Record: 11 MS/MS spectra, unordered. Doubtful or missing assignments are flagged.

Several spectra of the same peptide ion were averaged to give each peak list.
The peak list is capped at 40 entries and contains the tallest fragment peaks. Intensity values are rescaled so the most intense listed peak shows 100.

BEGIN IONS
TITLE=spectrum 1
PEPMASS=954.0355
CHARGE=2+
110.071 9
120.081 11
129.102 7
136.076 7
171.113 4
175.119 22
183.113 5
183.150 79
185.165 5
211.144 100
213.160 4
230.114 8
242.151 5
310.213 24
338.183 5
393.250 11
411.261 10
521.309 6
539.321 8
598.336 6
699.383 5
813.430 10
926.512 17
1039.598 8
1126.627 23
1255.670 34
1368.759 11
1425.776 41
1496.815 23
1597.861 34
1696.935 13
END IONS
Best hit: PLVTAGIESLLNTFLYR
Est. probability: 0.99
Calculated monoisotopic mass: 1906.0564 Da
Matched intensity: 96%
Cleavages seen: 14 of 16
Peak identities: 120.081 [immonium F], 136.076 [immonium Y], 171.113 [int(GI)], 175.119 [y_1], 183.150 [a_2], 185.165 [int(LV-CO)], 211.144 [b_2], 213.160 [int(LV)], 230.114 [int(TAG)], 242.151 [int(AGI)], 310.213 [b_3], 338.183 [y_2], 393.250 [b_4-H2O], 411.261 [b_4], 521.309 [b_6-H2O], 539.321 [b_6], 598.336 [y_4], 699.383 [y_5], 813.430 [y_6], 926.512 [y_7], 1039.598 [y_8], 1126.627 [y_9], 1255.670 [y_10], 1368.759 [y_11], 1425.776 [y_12], 1496.815 [y_13], 1597.861 [y_14], 1696.935 [y_15]

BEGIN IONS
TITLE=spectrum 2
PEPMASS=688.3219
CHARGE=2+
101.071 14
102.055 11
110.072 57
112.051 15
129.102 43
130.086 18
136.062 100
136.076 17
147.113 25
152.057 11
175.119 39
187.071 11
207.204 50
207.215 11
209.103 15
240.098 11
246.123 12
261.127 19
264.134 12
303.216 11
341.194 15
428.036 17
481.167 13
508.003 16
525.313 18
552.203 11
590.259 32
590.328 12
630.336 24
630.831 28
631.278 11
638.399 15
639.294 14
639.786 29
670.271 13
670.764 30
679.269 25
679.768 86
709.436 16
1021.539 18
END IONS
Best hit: QQGS[Phospho]DAALALGHK
Est. probability: 0.99
Calculated monoisotopic mass: 1374.6293 Da
Matched intensity: 26%
Cleavages seen: 5 of 12
Peak identities: 101.071 [a_1], 110.072 [immonium H], 129.102 [y_1-H2O], 130.086 [y_1-NH3], 147.113 [y_1], 240.098 [b_2-NH3], 341.194 [y_3], 525.313 [y_5], 638.399 [y_6], 709.436 [y_7], 1021.539 [y_11-H3PO4]

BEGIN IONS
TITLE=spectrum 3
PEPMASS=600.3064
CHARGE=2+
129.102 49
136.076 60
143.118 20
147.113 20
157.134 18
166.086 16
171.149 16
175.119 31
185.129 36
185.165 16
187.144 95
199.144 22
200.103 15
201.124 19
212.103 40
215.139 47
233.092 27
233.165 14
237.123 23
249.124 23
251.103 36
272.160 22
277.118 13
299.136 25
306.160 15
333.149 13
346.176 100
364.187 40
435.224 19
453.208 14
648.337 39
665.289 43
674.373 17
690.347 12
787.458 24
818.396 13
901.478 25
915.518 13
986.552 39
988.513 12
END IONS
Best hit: PNSPGVPADFAK
Est. probability: 0.90
Calculated monoisotopic mass: 1198.5982 Da
Matched intensity: 21%
Cleavages seen: 5 of 11
Peak identities: 129.102 [y_1-H2O], 147.113 [y_1], 201.124 [y_2-NH3], 212.103 [b_2], 299.136 [b_3], 453.208 [b_5], 648.337 [y_6], 901.478 [y_9], 988.513 [y_10]

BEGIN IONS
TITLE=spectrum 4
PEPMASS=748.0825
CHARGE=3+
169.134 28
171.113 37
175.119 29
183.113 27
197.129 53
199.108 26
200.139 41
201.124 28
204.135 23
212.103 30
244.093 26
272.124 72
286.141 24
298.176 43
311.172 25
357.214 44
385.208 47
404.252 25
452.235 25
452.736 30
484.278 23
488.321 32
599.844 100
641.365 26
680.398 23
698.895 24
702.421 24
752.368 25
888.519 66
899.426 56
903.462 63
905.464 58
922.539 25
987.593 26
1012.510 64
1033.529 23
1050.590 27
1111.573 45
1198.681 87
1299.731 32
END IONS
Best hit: QVVIKPSPDN[Deamidated]IQELYLGSLK
Est. probability: 0.60
Peak identities: 200.139 [a_2], 404.252 [y_4], 680.398 [y_6], 905.464 [y_8-NH3], 922.539 [y_8], 1033.529 [y_9-NH3], 1050.590 [y_9]

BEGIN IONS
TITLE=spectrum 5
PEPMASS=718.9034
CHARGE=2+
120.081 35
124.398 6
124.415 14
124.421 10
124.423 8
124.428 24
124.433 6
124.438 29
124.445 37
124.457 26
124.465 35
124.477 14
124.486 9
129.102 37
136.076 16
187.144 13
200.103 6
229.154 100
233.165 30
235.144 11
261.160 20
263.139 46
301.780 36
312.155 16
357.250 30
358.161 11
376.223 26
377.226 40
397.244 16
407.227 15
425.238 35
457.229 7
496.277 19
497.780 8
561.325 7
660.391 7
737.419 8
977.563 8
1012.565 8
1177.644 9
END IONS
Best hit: Q[Gln->pyro-Glu]VTIAQLEDVKPL
Est. probability: 0.99
Calculated monoisotopic mass: 1435.7922 Da
Matched intensity: 31%
Cleavages seen: 6 of 12
Peak identities: 229.154 [y_2], 312.155 [b_3], 357.250 [y_3], 358.161 [int(LED)], 397.244 [a_4], 425.238 [b_4], 457.229 [int(LEDV)], 496.277 [b_5], 497.780 [y_9-H2O++], 737.419 [b_7], 1012.565 [y_9]

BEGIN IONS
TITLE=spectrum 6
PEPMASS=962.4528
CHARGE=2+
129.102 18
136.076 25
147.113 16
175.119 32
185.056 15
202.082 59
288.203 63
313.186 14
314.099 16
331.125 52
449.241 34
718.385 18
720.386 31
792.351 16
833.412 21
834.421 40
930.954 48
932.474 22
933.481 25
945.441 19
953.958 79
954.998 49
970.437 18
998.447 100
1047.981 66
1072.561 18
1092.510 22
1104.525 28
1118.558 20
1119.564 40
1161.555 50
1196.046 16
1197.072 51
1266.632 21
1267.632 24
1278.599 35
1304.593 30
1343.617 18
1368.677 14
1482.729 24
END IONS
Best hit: QWQN[Deamidated]TFWVDSATGQVR
Est. probability: 0.90
Calculated monoisotopic mass: 1922.8911 Da
Matched intensity: 11%
Cleavages seen: 5 of 15
Peak identities: 175.119 [y_1], 718.385 [y_7], 833.412 [y_8], 932.474 [y_9], 933.481 [y_9 isotope], 1118.558 [y_10]

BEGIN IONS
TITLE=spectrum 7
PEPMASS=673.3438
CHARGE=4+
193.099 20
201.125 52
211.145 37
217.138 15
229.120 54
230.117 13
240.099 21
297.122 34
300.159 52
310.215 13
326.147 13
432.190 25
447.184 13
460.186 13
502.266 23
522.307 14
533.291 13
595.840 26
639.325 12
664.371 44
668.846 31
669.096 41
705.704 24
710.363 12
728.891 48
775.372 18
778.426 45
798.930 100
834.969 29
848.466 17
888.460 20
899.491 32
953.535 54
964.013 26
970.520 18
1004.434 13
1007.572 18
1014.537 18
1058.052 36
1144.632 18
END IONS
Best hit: QQGYVSTEELVEHFSVSPQTIRR
Est. probability: 0.90
Calculated monoisotopic mass: 2689.3460 Da
Matched intensity: 55%
Cleavages seen: 10 of 22
Peak identities: 201.125 [int(VE-CO)], 229.120 [int(VE)], 230.117 [int(QT)], 240.099 [b_2-NH3], 297.122 [b_3-NH3], 460.186 [b_4-NH3], 522.307 [y_9++], 595.840 [y_10++], 664.371 [y_11++], 668.846 [precursor-H2O++++], 669.096 [precursor-NH3++++], 705.704 [y_18+++], 728.891 [y_12++], 778.426 [y_13++], 834.969 [y_14++], 899.491 [y_15++], 964.013 [y_16++], 1004.434 [b_9-H2O], 1014.537 [y_17++], 1058.052 [y_18++]

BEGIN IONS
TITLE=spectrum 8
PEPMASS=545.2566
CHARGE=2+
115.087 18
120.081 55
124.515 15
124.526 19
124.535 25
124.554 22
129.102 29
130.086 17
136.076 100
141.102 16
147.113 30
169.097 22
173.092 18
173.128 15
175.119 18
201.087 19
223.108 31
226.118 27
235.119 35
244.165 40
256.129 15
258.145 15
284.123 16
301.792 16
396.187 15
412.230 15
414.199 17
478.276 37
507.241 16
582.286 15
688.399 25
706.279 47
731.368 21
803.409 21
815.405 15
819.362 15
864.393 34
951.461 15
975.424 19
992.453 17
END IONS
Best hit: PQDELGSSEK
Est. probability: 0.90
Calculated monoisotopic mass: 1088.4986 Da
Matched intensity: 21%
Cleavages seen: 4 of 9
Peak identities: 129.102 [y_1-H2O], 130.086 [y_1-NH3], 147.113 [y_1], 226.118 [b_2], 258.145 [y_2-H2O], 507.241 [y_5], 864.393 [y_8], 975.424 [y_9-NH3], 992.453 [y_9]

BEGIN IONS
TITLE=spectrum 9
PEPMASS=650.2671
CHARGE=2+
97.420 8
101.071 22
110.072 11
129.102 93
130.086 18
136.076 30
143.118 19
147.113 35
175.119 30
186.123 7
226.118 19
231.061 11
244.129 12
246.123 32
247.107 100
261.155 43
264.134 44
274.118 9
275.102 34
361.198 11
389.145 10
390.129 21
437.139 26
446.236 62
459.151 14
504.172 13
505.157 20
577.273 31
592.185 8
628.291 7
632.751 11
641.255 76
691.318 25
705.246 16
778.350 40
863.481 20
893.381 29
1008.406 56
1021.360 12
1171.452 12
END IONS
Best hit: QYDDSNMGQNK
Est. probability: 0.99
Calculated monoisotopic mass: 1298.5197 Da
Matched intensity: 71%
Cleavages seen: 9 of 10
Peak identities: 101.071 [a_1], 129.102 [y_1-H2O], 130.086 [y_1-NH3], 136.076 [immonium Y], 147.113 [y_1], 231.061 [int(DD)], 244.129 [y_2-NH3], 261.155 [y_2], 264.134 [a_2], 274.118 [b_2-H2O], 275.102 [b_2-NH3], 389.145 [b_3-H2O], 390.129 [b_3-NH3], 446.236 [y_4], 504.172 [b_4-H2O], 505.157 [b_4-NH3], 577.273 [y_5], 592.185 [b_5-NH3], 641.255 [precursor-H2O++], 691.318 [y_6], 705.246 [b_6-H2O], 778.350 [y_7], 893.381 [y_8], 1008.406 [y_9], 1021.360 [b_9-H2O], 1171.452 [y_10]

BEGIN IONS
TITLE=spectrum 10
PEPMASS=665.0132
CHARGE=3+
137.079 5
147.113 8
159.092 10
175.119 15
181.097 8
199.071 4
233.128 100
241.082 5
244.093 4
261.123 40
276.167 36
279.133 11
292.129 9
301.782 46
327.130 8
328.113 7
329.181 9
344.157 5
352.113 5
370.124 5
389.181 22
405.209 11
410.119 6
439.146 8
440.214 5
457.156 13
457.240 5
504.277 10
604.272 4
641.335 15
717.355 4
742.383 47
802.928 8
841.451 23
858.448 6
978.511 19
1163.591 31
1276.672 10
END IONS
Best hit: PYQSQLIGQHVTHVETR
Est. probability: 0.99
Calculated monoisotopic mass: 1992.0177 Da
Matched intensity: 73%
Cleavages seen: 13 of 16
Peak identities: 175.119 [y_1], 233.128 [a_2], 261.123 [b_2], 276.167 [y_2], 292.129 [int(YQ)], 329.181 [int(SQL)], 344.157 [int(QSQ)], 389.181 [b_3], 405.209 [y_3], 457.240 [int(QSQL)], 504.277 [y_4], 604.272 [b_5], 641.335 [y_5], 717.355 [b_6], 742.383 [y_6], 802.928 [y_14++], 841.451 [y_7], 858.448 [y_15-NH3++], 978.511 [y_8], 1163.591 [y_10], 1276.672 [y_11]

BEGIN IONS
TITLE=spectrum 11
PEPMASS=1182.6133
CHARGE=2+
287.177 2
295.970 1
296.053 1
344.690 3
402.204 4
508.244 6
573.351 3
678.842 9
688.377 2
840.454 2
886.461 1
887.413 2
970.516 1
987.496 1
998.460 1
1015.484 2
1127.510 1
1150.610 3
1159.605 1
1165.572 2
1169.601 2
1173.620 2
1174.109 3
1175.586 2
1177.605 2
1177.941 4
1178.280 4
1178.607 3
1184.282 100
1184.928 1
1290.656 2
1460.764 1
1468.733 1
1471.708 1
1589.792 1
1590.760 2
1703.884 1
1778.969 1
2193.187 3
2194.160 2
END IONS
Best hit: PLVNAVWIDLVEPDDDERLR
Est. probability: 0.90
Calculated monoisotopic mass: 2363.2121 Da
Matched intensity: 13%
Cleavages seen: 5 of 19
Peak identities: 573.351 [y_4], 678.842 [y_11++], 688.377 [y_5], 998.460 [y_8-NH3], 1015.484 [y_8], 1127.510 [y_9-NH3], 1173.620 [precursor-H2O++], 1174.109 [precursor-NH3++], 1471.708 [y_12]

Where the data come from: This sample is of Escherichia coli origin. For these spectra the fragmentation method was HCD.